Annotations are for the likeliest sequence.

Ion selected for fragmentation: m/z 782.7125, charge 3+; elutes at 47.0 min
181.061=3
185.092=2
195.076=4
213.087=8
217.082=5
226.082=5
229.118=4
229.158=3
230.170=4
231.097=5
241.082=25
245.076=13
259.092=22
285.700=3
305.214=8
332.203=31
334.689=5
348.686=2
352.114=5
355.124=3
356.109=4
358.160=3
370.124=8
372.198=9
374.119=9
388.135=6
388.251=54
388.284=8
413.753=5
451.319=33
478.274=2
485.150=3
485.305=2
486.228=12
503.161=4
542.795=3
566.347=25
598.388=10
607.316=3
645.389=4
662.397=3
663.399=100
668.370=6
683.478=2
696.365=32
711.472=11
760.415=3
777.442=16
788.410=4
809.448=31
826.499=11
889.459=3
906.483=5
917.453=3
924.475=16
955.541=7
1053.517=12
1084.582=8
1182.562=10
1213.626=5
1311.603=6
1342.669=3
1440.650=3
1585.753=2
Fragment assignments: y1 451.319 | y2 566.347 | y3 663.399 | y3²⁺ 332.203 | y4 777.442 | y5 906.483 | b1 486.228 | b3 696.365 | b4 809.448 | b5 924.475 | b6 1053.517 | b7 1182.562 | b8 1311.603 | b9 1440.650 | y3-H2O 645.389 | y4-NH3 760.415 | y5-NH3 889.459 | b2-H3PO4 485.305 | b3-H3PO4 598.388 | b4-H3PO4 711.472 | b5-H3PO4 826.499 | b6-H3PO4 955.541 | b7-H3PO4 1084.582 | b8-H3PO4 1213.626 | b9-H3PO4 1342.669 | b11-H3PO4 1585.753 | a3 668.370 | int PD-CO 185.092 | int PD 213.087 | int DE-CO 217.082 | int LD 229.118 | int EE-CO 231.097 | int EE-H2O 241.082 | int DE 245.076 | int EE 259.092 | int DEE-H2O 356.109 | int LDE 358.160 | int EEE-H2O 370.124 | int DEE 374.119 | int EEE 388.135 | int DEEE 503.161 | cleaved tag 305.214
Sequences that fit:
1. (+304.21)-T(+79.97)PLLDEEEEENPDK(+304.21) | very high, 99%
PTMs: a TMTpro tag on the N-terminus, phosphorylation on T1 and a TMTpro tag on K14
Monoisotopic mass: 2345.1173 Da
Mass error: -0.7 ppm
Share of listed intensity explained: 80%
Bond coverage: 12 of 13
Taxon: Homo sapiens
Neutral mass: 2345.116 Da
Residues the ladder does not order: P2-L3

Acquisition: The material is from Homo sapiens. Enzymatic digestion was performed using trypsin. MS2 spectra: HCD, acquired on Orbitrap Ascend.